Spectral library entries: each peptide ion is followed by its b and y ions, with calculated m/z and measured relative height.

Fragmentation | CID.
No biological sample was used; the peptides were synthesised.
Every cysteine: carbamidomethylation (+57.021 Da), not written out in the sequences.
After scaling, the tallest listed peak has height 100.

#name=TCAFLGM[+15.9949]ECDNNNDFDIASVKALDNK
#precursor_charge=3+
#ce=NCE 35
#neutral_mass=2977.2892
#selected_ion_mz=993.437
idx,m/z,RA [%],Ion
1,1920.683,2,b16
2,1805.656,1,b15
3,1777.871,1,y16
4,1663.829,1,y15
5,1658.588,2,b14
6,1549.786,1,y14
7,1543.561,1,b13
8,1435.743,1,y13
9,1429.518,2,b12
10,1416.599,4,b25++
11,1359.578,55,b24++
12,1359.113,55,y24++
13,1323.594,36,y23++
14,1320.716,4,y12
15,1315.475,8,b11
16,1302.064,1,b23++
17,1250.060,49,y22++
18,1245.522,3,b22++
19,1210.004,2,b21++
20,1201.432,4,b10
21,1193.518,100,y21++
22,1173.647,3,y11
23,1165.007,18,y20++
24,1091.490,15,y19++
25,1086.405,5,b9
26,1058.620,7,y10
27,1026.968,15,y18++
28,946.953,10,y17++
29,945.536,11,y9
30,926.375,5,b8
31,889.439,12,y16++
32,874.499,13,y8
33,832.418,7,y15++
34,797.332,3,b7
35,787.467,5,y7
36,775.396,5,y14++
37,718.375,3,y13++
38,688.399,8,y6
39,660.862,5,y12++
40,650.297,2,b6
41,593.275,7,b5
42,587.327,3,y11++
43,560.304,5,y5
44,529.814,4,y10++
45,489.267,2,y4
46,480.191,6,b4
47,473.272,3,y9++
48,437.753,2,y8++
49,394.237,1,y7++
50,376.183,2,y3
51,333.123,5,b3

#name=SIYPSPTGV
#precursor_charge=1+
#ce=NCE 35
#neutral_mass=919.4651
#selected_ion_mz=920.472
idx,m/z,RA [%],Ion
1,833.440,1,y8
2,803.393,4,b8
3,746.372,5,b7
4,720.356,50,y7
5,645.324,1,b6
6,557.293,100,y6
7,548.271,2,b5
8,461.239,1,b4
9,460.240,3,y5
10,373.208,26,y4
11,364.187,1,b3
12,276.155,1,y3

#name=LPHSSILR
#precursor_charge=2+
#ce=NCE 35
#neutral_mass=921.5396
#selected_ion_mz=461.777
idx,m/z,RA [%],Ion
1,809.463,1,y7
2,748.435,1,b7
3,712.410,4,y6
4,635.351,1,b6
5,575.351,4,y5
6,522.267,1,b5
7,488.319,2,y4
8,435.235,1,b4
9,405.235,10,y7++
10,401.287,1,y3
11,356.709,100,y6++
12,348.203,20,b3
13,318.179,1,b6++
14,288.203,1,y2
15,288.179,1,y5++
16,218.121,1,b4++
17,211.144,1,b2
18,175.119,1,y1

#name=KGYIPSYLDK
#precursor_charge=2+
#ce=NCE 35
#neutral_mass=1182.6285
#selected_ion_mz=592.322
idx,m/z,RA [%],Ion
1,1055.541,85,y9
2,1037.530,26,b9
3,998.519,14,y8
4,922.503,18,b8
5,835.456,14,y7
6,809.419,7,b7
7,722.372,100,y6
8,646.356,2,b6
9,625.319,3,y5
10,559.324,2,b5
11,538.287,3,y4
12,528.274,1,y9++
13,519.269,1,b9++
14,462.271,40,b4
15,418.232,2,y7++
16,405.213,1,b7++
17,375.224,4,y3
18,361.690,1,y6++
19,349.187,3,b3
20,323.682,1,b6++
21,313.163,1,y5++
22,280.166,1,b5++
23,262.140,8,y2
24,186.124,2,b2

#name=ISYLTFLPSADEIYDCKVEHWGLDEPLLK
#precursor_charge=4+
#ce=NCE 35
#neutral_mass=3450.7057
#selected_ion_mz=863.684
idx,m/z,RA [%],Ion
1,1544.770,1,y26++
2,1488.228,1,y25++
3,1437.705,1,y24++
4,1435.758,1,y12
5,1364.170,4,y23++
6,1337.662,1,b12
7,1336.690,1,y11
8,1307.628,27,y22++
9,1284.609,1,b21++
10,1259.102,1,y21++
11,1215.586,2,y20++
12,1208.620,1,b11
13,1207.647,1,y10
14,1191.570,1,b20++
15,1123.040,4,b19++
16,1122.554,4,y18++
17,1093.593,1,b10
18,1084.537,36,y27+++
19,1070.588,1,y9
20,1064.846,1,b27+++
21,1058.519,3,b18++
22,1058.033,3,y17++
23,1027.151,1,b26+++
24,1022.556,1,b9
25,1008.985,3,b17++
26,1001.491,6,y16++
27,994.800,3,b25+++
28,992.488,100,y25+++
29,958.805,58,y24+++
30,935.524,1,b8
31,919.959,3,y15++
32,884.509,5,y8
33,872.088,40,y22+++
34,839.737,3,y21+++
35,838.471,9,b7
36,787.047,1,y19+++
37,782.430,1,y13++
38,748.705,2,y18+++
39,725.387,6,b6
40,718.383,2,y12++
41,714.403,2,y6
42,705.691,2,y17+++
43,668.848,1,y11++
44,667.996,1,y16+++
45,613.642,1,y15+++
46,604.327,1,y10++
47,599.376,4,y5
48,578.318,3,b5
49,575.299,1,y14+++
50,535.798,1,y9++
51,521.956,1,y13+++
52,479.258,1,y12+++
53,477.271,4,b4
54,470.334,2,y4
55,446.235,1,y11+++
56,414.247,1,y7++
57,403.221,1,y10+++
58,373.281,1,y3
59,364.187,5,b3
60,300.192,1,y5++
61,260.197,1,y2

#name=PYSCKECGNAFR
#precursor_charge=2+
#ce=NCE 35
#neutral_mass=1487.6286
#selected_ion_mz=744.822
idx,m/z,RA [%],Ion
1,1391.583,3,y11
2,1314.524,8,b11
3,1228.520,37,y10
4,1167.456,7,b10
5,1141.488,19,y9
6,1096.419,5,b9
7,982.376,9,b8
8,981.457,33,y8
9,925.354,6,b7
10,853.362,80,y7
11,765.324,5,b6
12,724.320,55,y6
13,696.295,46,y11++
14,636.281,18,b5
15,614.763,100,y10++
16,571.247,9,y9++
17,564.289,18,y5
18,508.186,9,b4
19,507.267,3,y4
20,491.691,7,b8++
21,491.232,7,y8++
22,463.181,1,b7++
23,427.185,1,y7++
24,393.224,9,y3
25,383.165,1,b6++
26,348.155,9,b3
27,322.187,7,y2
28,261.123,8,b2

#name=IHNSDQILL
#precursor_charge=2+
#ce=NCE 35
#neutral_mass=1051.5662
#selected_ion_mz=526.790
idx,m/z,RA [%],Ion
1,939.489,1,y8
2,921.479,10,b8
3,808.395,36,b7
4,802.430,1,y7
5,695.311,3,b6
6,688.388,1,y6
7,601.356,1,y5
8,567.252,1,b5
9,486.329,1,y4
10,470.248,1,y8++
11,461.243,100,b8++
12,452.225,21,b4
13,404.701,14,b7++
14,365.193,1,b3
15,358.270,2,y3
16,348.159,1,b6++
17,284.130,1,b5++
18,251.150,1,b2
19,245.186,11,y2

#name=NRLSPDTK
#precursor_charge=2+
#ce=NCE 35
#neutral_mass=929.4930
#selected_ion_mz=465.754
idx,m/z,RA [%],Ion
1,816.457,1,y7
2,784.395,7,b7
3,683.347,100,b6
4,660.356,2,y6
5,568.320,1,b5
6,547.272,1,y5
7,471.267,2,b4
8,460.240,1,y4
9,408.732,2,y7++
10,392.701,1,b7++
11,384.235,1,b3
12,363.187,1,y3
13,342.177,1,b6++
14,274.140,1,y5++
15,271.151,1,b2
16,248.160,52,y2
17,147.113,2,y1

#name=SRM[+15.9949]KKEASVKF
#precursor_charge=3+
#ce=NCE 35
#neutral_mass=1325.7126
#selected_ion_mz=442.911
idx,m/z,RA [%],Ion
1,1033.546,2,b9
2,934.477,1,b8
3,847.445,1,b7
4,808.456,1,y7
5,776.408,1,b6
6,680.361,8,y6
7,647.366,2,b5
8,581.324,82,b10++
9,551.319,8,y5
10,542.297,2,y9++
11,519.271,12,b4
12,517.277,100,b9++
13,480.282,4,y4
14,467.742,3,b8++
15,424.226,10,b7++
16,404.732,14,y7++
17,393.250,2,y3
18,391.176,1,b3
19,388.708,16,b6++
20,324.187,18,b5++
21,294.181,7,y2
22,276.163,1,y5++
23,260.139,1,b4++
24,244.140,1,b2
25,240.644,1,y4++
26,196.092,1,b3++
27,166.086,30,y1

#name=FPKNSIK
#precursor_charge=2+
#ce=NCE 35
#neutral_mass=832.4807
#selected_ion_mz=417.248
idx,m/z,RA [%],Ion
1,687.382,57,b6
2,686.420,41,y6
3,589.367,41,y5
4,574.298,92,b5
5,487.266,4,b4
6,461.272,14,y4
7,373.223,7,b3
8,347.229,5,y3
9,344.195,100,b6++
10,343.713,100,y6++
11,295.187,30,y5++
12,287.653,36,b5++
13,260.197,6,y2
14,245.128,15,b2
15,244.137,1,b4++
16,231.140,2,y4++
17,147.113,23,y1

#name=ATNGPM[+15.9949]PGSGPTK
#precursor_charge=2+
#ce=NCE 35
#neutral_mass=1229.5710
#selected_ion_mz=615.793
idx,m/z,RA [%],Ion
1,1084.473,4,b12
2,1058.494,4,y11
3,983.425,1,b11
4,944.451,24,y10
5,887.429,30,y9
6,886.372,1,b10
7,829.351,3,b9
8,790.376,2,y8
9,742.319,1,b8
10,685.297,1,b7
11,643.341,82,y7
12,588.245,19,b6
13,580.274,11,y12++
14,546.288,2,y6
15,529.750,100,y11++
16,489.267,5,y5
17,472.729,12,y10++
18,444.218,17,y9++
19,441.209,1,b5
20,402.235,14,y4
21,395.692,1,y8++
22,345.213,4,y3
23,344.156,7,b4
24,322.174,1,y7++
25,287.135,1,b3
26,248.160,1,y2
27,173.092,1,b2